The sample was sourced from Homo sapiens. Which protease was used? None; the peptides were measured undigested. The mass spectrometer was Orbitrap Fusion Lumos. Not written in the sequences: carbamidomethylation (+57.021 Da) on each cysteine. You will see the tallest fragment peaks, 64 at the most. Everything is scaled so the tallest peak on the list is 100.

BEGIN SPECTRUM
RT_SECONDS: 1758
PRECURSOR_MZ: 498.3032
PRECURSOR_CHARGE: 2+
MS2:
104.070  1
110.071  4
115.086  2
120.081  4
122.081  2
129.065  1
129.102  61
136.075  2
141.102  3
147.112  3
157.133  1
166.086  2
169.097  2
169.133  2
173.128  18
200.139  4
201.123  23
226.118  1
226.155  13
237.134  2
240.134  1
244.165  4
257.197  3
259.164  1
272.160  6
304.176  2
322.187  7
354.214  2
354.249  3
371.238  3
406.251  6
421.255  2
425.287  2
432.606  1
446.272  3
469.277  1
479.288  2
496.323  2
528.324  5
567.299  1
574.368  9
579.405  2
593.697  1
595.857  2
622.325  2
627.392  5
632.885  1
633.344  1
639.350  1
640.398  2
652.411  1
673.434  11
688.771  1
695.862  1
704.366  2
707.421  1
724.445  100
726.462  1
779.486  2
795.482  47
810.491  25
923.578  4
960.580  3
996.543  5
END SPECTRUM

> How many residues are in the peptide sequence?
Number of residues: 9.

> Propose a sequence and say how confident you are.
1. SLAPVQRPK - 99%

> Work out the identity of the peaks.
147.112 (y1), 244.165 (y2), 528.324 (y4), 627.392 (y5), 724.445 (y6), 795.482 (y7), 201.123 (b2), 272.160 (b3), 129.102 (y1-H2O), 226.155 (y2-H2O), 707.421 (y6-NH3), 354.214 (y6-NH3^2+), 446.272 (y8-NH3^2+), 173.128 (a2), 141.102 (int AP-CO), 169.097 (int AP)